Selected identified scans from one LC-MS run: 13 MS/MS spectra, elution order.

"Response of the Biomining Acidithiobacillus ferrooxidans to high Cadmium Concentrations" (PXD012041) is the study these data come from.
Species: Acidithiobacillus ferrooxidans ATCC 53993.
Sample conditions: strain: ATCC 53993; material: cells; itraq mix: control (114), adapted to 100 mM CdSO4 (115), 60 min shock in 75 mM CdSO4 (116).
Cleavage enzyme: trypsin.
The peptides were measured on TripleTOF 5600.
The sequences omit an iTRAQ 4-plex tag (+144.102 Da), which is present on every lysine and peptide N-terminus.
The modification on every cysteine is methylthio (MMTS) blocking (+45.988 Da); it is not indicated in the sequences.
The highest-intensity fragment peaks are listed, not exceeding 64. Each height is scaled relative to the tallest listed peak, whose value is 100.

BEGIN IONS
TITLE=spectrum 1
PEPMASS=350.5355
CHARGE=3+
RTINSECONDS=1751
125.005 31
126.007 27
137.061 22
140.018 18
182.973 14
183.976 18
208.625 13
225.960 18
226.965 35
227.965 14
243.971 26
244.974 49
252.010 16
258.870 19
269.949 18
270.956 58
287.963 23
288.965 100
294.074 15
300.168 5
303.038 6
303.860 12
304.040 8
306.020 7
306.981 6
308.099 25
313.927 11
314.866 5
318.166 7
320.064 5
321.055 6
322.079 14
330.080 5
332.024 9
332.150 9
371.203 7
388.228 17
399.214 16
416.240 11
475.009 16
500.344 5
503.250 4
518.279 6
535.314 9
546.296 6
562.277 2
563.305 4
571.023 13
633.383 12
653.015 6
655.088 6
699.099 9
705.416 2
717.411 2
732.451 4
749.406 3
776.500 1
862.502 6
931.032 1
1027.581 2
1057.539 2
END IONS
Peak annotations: 388.228: y4; 749.406: y7 +DFV; 416.240: b2 +RD; 208.625: b2^2; 563.305: b3 +F; 300.168: y3-NH3; 371.203: y4-NH3; 399.214: b2-NH3; 535.314: a3
Putative IDs:
1. RDFVAAAR (0.90)
Bond coverage: 4 of 7; Order not fixed by the main ion series: A5-R8

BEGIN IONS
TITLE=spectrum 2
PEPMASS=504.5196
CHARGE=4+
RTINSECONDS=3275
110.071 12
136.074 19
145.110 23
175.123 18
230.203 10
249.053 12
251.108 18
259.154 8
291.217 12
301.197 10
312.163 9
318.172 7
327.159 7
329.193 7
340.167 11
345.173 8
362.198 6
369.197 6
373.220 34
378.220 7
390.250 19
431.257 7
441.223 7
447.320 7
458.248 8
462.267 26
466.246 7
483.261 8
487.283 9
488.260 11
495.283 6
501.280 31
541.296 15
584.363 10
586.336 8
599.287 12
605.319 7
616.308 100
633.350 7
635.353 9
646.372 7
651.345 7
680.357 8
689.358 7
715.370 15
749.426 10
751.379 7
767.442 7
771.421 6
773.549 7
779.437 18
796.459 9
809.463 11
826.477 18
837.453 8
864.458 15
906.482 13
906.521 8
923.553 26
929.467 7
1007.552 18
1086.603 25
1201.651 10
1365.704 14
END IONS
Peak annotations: 447.320: y2 +KR; 826.477: y5 +NQH; 462.267: y6^2 +P; 1086.603: y7 +Y; 373.220: b2 +LD; 501.280: b3 +Q; 616.308: b4 +D; 715.370: b5 +V; 929.467: b7 +VD; 809.463: y5-NH3; 483.261: b3-H2O; 599.287: b4-NH3; 230.203: a1; 110.071: H immonium; 136.074: Y immonium; 145.110: intact tag
Putative IDs:
1. LDQDVVDYPNQHKR (0.99)
Bond coverage: 8 of 13; Order not fixed by the main ion series: L1-D2, V6-D7, N10-H12, K13-R14

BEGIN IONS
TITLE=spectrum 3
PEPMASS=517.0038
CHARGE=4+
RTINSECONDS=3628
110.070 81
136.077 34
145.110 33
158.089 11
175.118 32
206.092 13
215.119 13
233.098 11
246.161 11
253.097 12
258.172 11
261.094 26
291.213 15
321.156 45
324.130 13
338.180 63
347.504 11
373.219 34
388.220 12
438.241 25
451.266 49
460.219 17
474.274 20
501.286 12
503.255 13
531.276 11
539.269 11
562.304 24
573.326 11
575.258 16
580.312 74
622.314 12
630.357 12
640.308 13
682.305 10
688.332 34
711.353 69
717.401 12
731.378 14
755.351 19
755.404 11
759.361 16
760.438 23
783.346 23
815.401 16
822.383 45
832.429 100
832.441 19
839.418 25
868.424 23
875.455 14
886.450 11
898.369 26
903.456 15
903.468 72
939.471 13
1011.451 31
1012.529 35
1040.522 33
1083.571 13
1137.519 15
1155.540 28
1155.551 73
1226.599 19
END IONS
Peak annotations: 175.118: y1 +R; 338.180: y2 +Y; 451.266: y3 +I; 580.312: y4 +E; 711.353: y5 +M; 839.418: y6 +Q; 373.219: b2 +ID; 474.274: b3 +T; 717.401: b5 +SR; 832.429: b6 +D; 903.468: b7 +A; 1040.522: b8 +H; 1155.551: b9 +D; 1226.599: b10 +A; 321.156: y2-NH3; 562.304: y4-H2O; 822.383: y6-NH3; 815.401: b6-NH3; 886.450: b7-NH3; 1137.519: b9-H2O; 1012.529: a8; 324.130: int DAH; 460.219: int DTSR; 110.070: H immonium; 136.077: Y immonium; 145.110: intact tag
Putative IDs:
1. IDTSRDAHDAQMEIYR (0.99)
Bond coverage: 13 of 15; Order not fixed by the main ion series: I1-D2, S4-R5

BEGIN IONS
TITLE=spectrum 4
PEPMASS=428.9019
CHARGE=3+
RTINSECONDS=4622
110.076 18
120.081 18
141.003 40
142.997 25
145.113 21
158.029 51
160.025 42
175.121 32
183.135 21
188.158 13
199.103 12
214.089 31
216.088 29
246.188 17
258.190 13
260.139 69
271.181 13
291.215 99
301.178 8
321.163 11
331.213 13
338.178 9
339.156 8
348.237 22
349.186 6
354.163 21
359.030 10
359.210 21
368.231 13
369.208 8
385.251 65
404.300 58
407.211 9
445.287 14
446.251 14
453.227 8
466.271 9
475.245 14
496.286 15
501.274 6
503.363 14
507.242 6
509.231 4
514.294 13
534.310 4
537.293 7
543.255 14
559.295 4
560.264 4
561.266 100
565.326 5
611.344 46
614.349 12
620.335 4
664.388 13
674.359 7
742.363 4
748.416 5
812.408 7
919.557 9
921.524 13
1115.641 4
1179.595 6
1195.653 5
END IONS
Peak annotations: 175.121: y1 +R; 385.251: y3 +PL; 514.294: y4 +E; 611.344: y5 +P; 260.139: b1 +D; 359.210: b2 +V; 561.266: b4 +SD; 674.359: b5 +L; 271.181: y2-NH3; 368.231: y3-NH3; 496.286: y4-H2O; 543.255: b4-H2O; 331.213: a2
Putative IDs:
1. DVSDLPEPLR (0.99)
Bond coverage: 7 of 9; Order not fixed by the main ion series: S3-D4, P8-L9

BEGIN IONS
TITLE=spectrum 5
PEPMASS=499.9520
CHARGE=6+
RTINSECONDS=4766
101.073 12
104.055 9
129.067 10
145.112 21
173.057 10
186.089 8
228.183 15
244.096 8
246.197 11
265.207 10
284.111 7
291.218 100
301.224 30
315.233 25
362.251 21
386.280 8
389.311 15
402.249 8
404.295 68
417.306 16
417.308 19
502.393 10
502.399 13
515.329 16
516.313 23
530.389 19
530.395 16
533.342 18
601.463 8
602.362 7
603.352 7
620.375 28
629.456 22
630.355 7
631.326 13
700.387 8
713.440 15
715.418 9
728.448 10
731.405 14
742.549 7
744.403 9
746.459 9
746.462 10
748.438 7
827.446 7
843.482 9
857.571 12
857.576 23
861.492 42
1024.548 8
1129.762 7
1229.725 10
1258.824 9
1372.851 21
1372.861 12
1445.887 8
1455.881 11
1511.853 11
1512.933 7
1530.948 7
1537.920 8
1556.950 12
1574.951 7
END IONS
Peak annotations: 291.218: y1 +K; 404.295: y2 +I; 533.342: y3 +E; 620.375: y4 +S; 748.438: y5 +Q; 417.306: b1 +K; 530.389: b2 +I; 629.456: b3 +V; 315.233: b3^2; 742.549: b4 +I; 857.571: b5 +D; 1129.762: b6 +K; 1258.824: b7 +E; 1372.851: b8 +N; 1574.951: b10 +TT; 515.329: y3-H2O; 516.313: y3-NH3; 602.362: y4-H2O; 603.352: y4-NH3; 731.405: y5-NH3; 1455.881: b9-H2O; 728.448: b9-H2O^2; 1556.950: b10-H2O; 389.311: a1; 502.393: a2; 601.463: a3; 129.067: int GA; 173.057: int DG; 186.089: int GQ; 402.249: int KE; 630.355: int IDKE; 104.055: M immonium
Putative IDs:
1. KIVIDKENTTMIDGAGQQSEIK (0.99)
Bond coverage: 14 of 21; Order not fixed by the main ion series: M11-Q17

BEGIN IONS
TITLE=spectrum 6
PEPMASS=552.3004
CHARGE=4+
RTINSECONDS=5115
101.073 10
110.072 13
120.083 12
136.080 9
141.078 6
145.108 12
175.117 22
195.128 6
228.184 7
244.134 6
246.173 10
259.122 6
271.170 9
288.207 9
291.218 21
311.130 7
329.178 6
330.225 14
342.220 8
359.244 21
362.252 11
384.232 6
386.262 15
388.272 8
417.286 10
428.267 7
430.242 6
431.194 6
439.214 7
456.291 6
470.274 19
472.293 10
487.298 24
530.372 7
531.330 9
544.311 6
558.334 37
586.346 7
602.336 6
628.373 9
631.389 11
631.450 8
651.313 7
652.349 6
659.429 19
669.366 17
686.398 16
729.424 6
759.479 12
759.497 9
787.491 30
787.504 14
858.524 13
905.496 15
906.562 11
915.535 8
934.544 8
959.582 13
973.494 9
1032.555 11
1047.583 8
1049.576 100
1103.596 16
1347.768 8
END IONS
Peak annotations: 175.117: y1 +R; 288.207: y2 +I; 359.244: y3 +A; 487.298: y4 +Q; 558.334: y5 +A; 686.398: y6 +Q; 659.429: b3 +KLE; 330.225: b3^2; 787.491: b4 +Q; 934.544: b5 +F; 1049.576: b6 +D; 342.220: y3-NH3; 470.274: y4-NH3; 669.366: y6-NH3; 1032.555: b6-NH3; 631.450: a3; 759.497: a4; 906.562: a5; 120.083: F immonium; 145.108: intact tag
Putative IDs:
1. KLEQFDIADGDQAQAIR (0.99)
Bond coverage: 10 of 16; Order not fixed by the main ion series: K1-E3, I7-D11

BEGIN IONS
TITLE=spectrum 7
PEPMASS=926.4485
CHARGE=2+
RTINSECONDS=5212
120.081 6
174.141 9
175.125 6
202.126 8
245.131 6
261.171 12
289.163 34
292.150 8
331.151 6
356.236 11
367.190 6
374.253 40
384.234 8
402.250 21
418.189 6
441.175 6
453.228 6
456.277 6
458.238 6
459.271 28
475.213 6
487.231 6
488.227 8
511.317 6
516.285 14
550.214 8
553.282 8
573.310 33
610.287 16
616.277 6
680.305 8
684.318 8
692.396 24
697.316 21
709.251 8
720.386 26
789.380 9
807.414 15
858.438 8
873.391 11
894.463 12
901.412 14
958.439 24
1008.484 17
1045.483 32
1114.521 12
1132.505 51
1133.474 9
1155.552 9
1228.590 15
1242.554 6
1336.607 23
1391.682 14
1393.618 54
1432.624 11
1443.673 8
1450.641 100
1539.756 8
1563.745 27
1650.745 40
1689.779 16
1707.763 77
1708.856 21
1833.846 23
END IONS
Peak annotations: 553.282: y5; 610.287: y6 +G; 697.316: y7 +S; 901.412: y9 +GF; 958.439: y10 +G; 1045.483: y11 +S; 1132.505: y12 +S; 1336.607: y14 +GF; 1393.618: y15 +G; 1450.641: y16 +G; 1563.745: y17 +L; 1650.745: y18 +S; 289.163: b2 +GS; 402.250: b3 +L; 459.271: b4 +G; 516.285: b5 +G; 573.310: b6 +G; 720.386: b7 +F; 807.414: b8 +S; 1008.484: b11 +SGG; 1155.552: b12 +F; 1443.673: b16; 680.305: y7-NH3; 1432.624: y16-H2O; 384.234: b3-H2O; 261.171: a2; 374.253: a3; 120.081: F immonium
Putative IDs:
1. GSLGGGFSSGGFSGGSFSR (0.99)
Bond coverage: 15 of 18; Order not fixed by the main ion series: G15-S16, F17-R19

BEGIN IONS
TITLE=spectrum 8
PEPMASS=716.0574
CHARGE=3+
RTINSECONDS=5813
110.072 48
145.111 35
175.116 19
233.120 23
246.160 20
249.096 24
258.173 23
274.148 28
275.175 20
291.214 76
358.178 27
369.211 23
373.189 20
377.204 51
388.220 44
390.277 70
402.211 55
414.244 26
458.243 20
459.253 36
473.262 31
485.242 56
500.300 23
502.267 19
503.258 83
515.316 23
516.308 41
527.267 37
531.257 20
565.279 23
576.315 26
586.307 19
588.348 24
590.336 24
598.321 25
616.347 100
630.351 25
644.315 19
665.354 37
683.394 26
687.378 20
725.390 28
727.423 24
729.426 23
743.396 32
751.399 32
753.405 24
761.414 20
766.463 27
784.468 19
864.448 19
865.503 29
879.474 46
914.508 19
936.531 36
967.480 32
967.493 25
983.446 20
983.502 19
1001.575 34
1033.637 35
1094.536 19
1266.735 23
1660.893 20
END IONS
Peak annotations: 291.214: y1 +K; 390.277: y2 +V; 766.463: y5 +TFQ; 402.211: b3 +AAD; 503.258: b4 +T; 616.347: b5 +L; 753.405: b6 +H; 377.204: b6^2; 485.242: b4-H2O; 598.321: b5-H2O; 967.480: b8-H2O; 588.348: a5; 369.211: int PAVT; 110.072: H immonium; 145.111: intact tag
Putative IDs:
1. AADTLHMTQPAVTFQVK (0.90)
Bond coverage: 7 of 16; Order not fixed by the main ion series: A1-D3, M7-V12, T13-Q15

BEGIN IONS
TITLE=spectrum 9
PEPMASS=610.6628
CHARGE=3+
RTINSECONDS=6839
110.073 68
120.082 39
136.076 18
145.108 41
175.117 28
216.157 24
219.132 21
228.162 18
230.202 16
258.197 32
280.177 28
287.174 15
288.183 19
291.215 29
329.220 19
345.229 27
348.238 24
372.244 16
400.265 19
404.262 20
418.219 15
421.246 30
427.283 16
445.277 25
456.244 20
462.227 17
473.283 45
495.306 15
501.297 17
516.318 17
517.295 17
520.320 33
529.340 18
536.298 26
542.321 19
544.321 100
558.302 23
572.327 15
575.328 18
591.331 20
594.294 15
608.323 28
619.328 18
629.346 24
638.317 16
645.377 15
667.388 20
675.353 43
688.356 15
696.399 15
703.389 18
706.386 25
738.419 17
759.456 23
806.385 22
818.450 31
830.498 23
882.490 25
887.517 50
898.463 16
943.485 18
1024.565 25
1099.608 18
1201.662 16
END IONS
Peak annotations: 175.117: y1 +R; 529.340: y4 +LQI; 759.456: y6 +MV; 830.498: y7 +A; 887.517: y8 +G; 1024.565: y9 +H; 258.197: b1 +L; 345.229: b2 +S; 473.283: b3 +Q; 544.321: b4 +A; 675.353: b5 +M; 230.202: a1; 110.073: H immonium; 145.108: intact tag
Putative IDs:
1. LSQAMMHGAMVLQIR (0.99)
Bond coverage: 11 of 14; Order not fixed by the main ion series: M10-V11, L12-I14

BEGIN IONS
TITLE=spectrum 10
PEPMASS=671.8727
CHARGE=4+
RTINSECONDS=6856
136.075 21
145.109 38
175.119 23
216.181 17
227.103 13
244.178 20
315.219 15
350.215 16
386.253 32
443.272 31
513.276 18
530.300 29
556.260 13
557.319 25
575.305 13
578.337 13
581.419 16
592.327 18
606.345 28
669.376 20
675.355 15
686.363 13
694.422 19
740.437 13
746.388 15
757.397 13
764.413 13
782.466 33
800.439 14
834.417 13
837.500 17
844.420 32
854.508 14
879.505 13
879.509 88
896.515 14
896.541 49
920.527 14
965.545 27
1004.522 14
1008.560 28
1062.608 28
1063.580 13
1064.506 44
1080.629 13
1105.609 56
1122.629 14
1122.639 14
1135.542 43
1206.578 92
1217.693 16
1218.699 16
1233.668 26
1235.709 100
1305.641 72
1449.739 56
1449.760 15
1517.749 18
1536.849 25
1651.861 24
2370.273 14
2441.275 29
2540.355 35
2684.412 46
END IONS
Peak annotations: 175.119: y1 +R; 530.300: y4 +NQI; 896.541: y7 +PLR; 1122.639: y9 +PE; 1235.709: y10 +L; 1536.849: y13 +VSD; 1651.861: y14 +D; 2370.273: y21; 2441.275: y22 +A; 244.178: b1 +V; 315.219: b2 +A; 386.253: b3 +A; 443.272: b4 +G; 606.345: b5 +Y; 764.413: b7 +SA; 1449.739: b13; 513.276: y4-NH3; 669.376: y5-NH3; 782.466: y6-NH3; 879.509: y7-NH3; 1008.560: y8-NH3; 1105.609: y9-NH3; 1217.693: y10-H2O; 1218.699: y10-NH3; 675.355: b6-H2O; 746.388: b7-H2O; 216.181: a1; 227.103: int PE; 136.075: Y immonium; 145.109: intact tag
Putative IDs:
1. VAAGYSAIRDVSDLPEPLRNQIR (0.99)
Bond coverage: 13 of 22; Order not fixed by the main ion series: S6-A7, I8-R9, V11-D13, P15-E16, P17-R19, N20-I22

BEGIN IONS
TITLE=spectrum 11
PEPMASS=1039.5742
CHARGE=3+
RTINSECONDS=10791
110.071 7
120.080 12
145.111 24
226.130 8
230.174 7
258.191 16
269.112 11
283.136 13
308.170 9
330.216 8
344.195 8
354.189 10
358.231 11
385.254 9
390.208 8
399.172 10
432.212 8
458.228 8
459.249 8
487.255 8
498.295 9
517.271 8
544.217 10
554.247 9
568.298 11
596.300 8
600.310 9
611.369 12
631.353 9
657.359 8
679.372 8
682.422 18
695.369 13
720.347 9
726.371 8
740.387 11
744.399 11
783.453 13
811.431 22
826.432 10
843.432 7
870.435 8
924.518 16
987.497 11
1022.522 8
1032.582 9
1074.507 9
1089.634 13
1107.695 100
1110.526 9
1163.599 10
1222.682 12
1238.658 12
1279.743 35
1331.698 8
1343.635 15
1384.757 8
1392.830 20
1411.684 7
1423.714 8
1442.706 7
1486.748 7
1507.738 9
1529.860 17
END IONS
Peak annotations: 385.254: y3 +LPR; 1107.695: y10; 1279.743: y12 +GD; 1392.830: y13 +I; 1529.860: y14 +H; 258.191: b1 +L; 611.369: b5; 811.431: b7 +AE; 924.518: b8 +L; 308.170: int HIG; 596.300: int PGQAEL; 110.071: H immonium; 120.080: F immonium; 145.111: intact tag
Putative IDs:
1. LAPGQAELVSAGFAMHIGDPQVTALLLPR (0.90)
Bond coverage: 9 of 28; Order not fixed by the main ion series: A2-Q5, A6-E7, V9-M15, G18-D19, P20-L26, L27-R29

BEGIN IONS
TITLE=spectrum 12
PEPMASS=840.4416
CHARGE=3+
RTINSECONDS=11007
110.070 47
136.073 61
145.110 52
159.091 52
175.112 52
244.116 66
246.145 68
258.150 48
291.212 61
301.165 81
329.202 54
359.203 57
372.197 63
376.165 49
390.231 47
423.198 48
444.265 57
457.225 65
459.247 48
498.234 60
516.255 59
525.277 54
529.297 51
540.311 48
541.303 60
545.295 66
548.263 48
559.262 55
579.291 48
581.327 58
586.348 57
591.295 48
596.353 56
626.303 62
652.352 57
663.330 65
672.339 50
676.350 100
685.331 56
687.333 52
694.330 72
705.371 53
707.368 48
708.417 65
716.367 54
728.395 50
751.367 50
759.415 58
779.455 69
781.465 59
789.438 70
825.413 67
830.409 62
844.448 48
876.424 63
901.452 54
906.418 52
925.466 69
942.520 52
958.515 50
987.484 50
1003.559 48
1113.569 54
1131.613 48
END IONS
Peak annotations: 545.295: y5; 676.350: y6 +M; 789.438: y7 +L; 1003.559: y9 +TL; 1131.613: y10 +Q; 708.417: b6; 779.455: b7 +A; 136.073: Y immonium; 145.110: intact tag
Putative IDs:
1. AIPNPAAM(+15.99)EAVYQTLLMADALR (0.90)
Bond coverage: 7 of 21; Order not fixed by the main ion series: A1-A6, M8-Y12, T14-L15, A18-R22

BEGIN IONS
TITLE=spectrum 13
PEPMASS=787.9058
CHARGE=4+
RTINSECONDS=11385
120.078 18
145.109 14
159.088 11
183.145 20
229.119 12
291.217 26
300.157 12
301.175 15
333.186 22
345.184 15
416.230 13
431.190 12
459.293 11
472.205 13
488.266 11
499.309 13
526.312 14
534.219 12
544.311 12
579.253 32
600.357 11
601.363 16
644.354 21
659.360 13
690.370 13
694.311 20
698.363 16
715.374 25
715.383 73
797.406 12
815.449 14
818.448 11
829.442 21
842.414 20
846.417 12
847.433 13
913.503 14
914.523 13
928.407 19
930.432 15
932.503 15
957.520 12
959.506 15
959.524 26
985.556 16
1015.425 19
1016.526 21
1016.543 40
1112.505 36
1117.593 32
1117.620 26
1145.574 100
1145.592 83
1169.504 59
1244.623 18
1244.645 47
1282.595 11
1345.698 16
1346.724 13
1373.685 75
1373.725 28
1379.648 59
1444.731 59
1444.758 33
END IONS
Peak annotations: 333.186: y3 +ASR; 579.253: y5 +MD; 1015.425: y9; 1169.504: y11 +GP; 1282.595: y12 +I; 1379.648: y13 +P; 600.357: b4; 715.383: b5 +D; 846.417: b6 +M; 959.506: b7 +L; 1016.526: b8 +G; 1145.574: b9 +E; 1244.645: b10 +V; 1373.685: b11 +E; 1444.731: b12 +A; 431.190: y4-NH3; 698.363: b5-NH3; 1345.698: a11; 229.119: int EV; 300.157: int LGE; 534.219: int PSSFD; 120.078: F immonium; 145.109: intact tag
Putative IDs:
1. GRLEDMLGEVEALLVPIGPSSFDMDASR (0.99)
Bond coverage: 15 of 27; Order not fixed by the main ion series: G1-E4, L13-V15, G18-P19, S20-D23, M24-D25, A26-R28